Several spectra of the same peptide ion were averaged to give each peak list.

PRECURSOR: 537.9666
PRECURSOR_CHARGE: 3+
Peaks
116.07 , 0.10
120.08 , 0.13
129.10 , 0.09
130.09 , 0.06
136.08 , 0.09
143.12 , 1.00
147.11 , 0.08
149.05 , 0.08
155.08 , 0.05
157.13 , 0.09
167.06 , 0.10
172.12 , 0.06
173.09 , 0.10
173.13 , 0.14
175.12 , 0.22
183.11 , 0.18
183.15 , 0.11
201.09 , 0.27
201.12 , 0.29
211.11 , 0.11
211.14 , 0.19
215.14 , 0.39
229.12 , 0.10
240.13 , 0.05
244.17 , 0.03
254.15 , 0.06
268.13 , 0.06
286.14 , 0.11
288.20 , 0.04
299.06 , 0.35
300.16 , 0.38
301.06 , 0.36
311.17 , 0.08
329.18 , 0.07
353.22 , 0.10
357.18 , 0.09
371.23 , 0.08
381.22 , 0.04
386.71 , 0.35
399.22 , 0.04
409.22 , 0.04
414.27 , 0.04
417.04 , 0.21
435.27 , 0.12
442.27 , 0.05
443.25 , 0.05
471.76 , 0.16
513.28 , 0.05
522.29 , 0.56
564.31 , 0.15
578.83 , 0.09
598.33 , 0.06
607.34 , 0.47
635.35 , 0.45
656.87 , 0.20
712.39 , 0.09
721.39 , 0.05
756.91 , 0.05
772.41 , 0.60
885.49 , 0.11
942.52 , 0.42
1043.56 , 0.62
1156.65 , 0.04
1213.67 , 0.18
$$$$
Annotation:
143.12,a2
1043.56,y9
772.41,y6
522.29,y9^2+
607.34,y11^2+
635.35,y5
942.52,y8
215.14,internal-IT
300.16,b3
386.71,y6^2+
201.12,internal-EV-CO
201.09,internal-AE
175.12,y1
656.87,y12^2+
1213.67,y11
471.76,y8^2+
564.31,y4
120.08,imm(F)
435.27,y3
885.49,y7
211.11,internal-EV-H2O
286.14,internal-EVG
173.09,internal-AE-CO
229.12,internal-EV
712.39,y13-H2O^2+
578.83,y10^2+
357.18,internal-AEVG
371.23,a4
329.18,internal-GITG
598.33,y11-H2O^2+
268.13,internal-EVG-H2O
721.39,y13^2+
756.91,y14^2+
443.25,y7^2+
513.28,y9-H2O^2+
1156.65,y10
288.20,y2
409.22,internal-TGLH
399.22,b4
Top hit: VAEVGITGLHAEFLR
Est. probability: 99%
Modified residues: none
Bond coverage: 14 of 14
Stretches of unproven order: none

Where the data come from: The sample was prepared from Escherichia coli. The fragmentation method was HCD.